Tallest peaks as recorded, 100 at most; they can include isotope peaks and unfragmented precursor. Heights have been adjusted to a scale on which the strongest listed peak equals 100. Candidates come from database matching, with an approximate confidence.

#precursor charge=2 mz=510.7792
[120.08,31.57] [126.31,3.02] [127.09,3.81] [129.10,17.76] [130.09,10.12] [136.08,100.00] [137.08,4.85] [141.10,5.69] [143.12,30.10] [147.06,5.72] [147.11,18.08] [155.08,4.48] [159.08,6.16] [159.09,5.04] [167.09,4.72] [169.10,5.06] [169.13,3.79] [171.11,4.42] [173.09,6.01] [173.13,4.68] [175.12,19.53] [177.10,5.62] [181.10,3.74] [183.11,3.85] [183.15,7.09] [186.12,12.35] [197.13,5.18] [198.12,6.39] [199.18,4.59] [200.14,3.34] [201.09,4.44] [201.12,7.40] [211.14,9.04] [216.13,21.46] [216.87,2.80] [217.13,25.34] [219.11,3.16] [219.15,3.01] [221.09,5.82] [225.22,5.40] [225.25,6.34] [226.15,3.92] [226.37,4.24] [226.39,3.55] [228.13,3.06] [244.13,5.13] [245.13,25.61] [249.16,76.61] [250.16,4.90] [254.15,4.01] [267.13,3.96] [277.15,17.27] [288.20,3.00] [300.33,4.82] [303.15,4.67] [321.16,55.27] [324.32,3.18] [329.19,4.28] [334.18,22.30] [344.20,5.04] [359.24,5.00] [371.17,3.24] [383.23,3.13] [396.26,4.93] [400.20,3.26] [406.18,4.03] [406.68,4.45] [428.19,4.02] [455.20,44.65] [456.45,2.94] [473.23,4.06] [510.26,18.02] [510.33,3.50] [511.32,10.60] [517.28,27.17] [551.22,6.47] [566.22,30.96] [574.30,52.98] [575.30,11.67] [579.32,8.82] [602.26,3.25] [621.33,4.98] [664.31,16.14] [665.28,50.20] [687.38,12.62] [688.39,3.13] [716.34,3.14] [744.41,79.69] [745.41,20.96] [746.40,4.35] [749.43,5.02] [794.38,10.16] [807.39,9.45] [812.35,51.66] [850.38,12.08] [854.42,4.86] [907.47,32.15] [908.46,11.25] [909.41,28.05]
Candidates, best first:
  IYGLGPVC[Propionamide]K, probability 90%
Modifications: propionamide on C8
Molecular formula: C47H77N11O12S
Monoisotopic mass: 1019.5474 Da
Precursor error: -3.5 ppm
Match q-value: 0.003
Observed mass: 1019.544 Da
Order not shown by the fragments: P6-V7
Annotated peaks: int GP-CO (127.09), y1-H2O (129.10), y1-NH3 (130.09), immonium Y (136.08), immonium Y iso1 (137.08), int GL-CO (143.12), y1 (147.11), int GP (155.08), int PV-CO (169.13), int GL (171.11), int PV (197.13), int YG (221.09), int GLG (228.13), a2 (249.16), a2 iso1 (250.16), int GPV (254.15), b2 (277.15), y2-H2O (303.15), y2 (321.16), b3 (334.18), y6(2+) (344.20), int PVC[Propionamide] (371.17), int GPVC[Propionamide] (428.19), y4 (517.28), y5 (574.30), y5 iso1 (575.30), y6 (687.38), y7 (744.41), y7 iso1 (745.41), y8 (907.47)

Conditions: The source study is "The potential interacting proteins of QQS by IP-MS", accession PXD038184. Species: Arabidopsis thaliana. Sample conditions: material: anthers; time: flower stage 12-15; extract: immunoprecipitate. Enzymatic digestion was performed using trypsin. Precursors were fragmented using HCD; instrument: LTQ.